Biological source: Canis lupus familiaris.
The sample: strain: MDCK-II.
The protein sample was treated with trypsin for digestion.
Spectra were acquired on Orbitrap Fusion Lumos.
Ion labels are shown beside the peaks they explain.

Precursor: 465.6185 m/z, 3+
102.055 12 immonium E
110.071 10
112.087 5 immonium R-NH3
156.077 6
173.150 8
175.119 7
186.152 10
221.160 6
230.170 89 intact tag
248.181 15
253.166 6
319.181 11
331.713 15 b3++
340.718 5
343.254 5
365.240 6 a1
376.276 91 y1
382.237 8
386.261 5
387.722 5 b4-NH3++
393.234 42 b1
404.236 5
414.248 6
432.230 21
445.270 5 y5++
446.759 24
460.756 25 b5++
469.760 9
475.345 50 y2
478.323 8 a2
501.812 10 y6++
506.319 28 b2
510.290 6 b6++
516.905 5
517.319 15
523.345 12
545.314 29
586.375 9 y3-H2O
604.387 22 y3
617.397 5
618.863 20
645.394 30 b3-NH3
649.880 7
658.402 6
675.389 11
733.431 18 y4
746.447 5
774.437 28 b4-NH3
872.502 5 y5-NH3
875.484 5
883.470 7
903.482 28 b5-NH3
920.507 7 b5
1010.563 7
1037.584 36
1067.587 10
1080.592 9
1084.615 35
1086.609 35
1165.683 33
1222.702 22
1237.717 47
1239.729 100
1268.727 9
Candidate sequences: {"[TMT6plex]-YLREEVK[TMT6plex]": "confident, 99%"}
PTMs: a TMT 6/10/11-plex tag on the N-terminus and a TMT 6/10/11-plex tag on K7
Elemental formula: C58[13C]8H109N13[15N]2O17
Mass error: +0.1 ppm
Intensity explained: 46%
Bond coverage: 6 of 6
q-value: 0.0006
Stretches of unproven order: none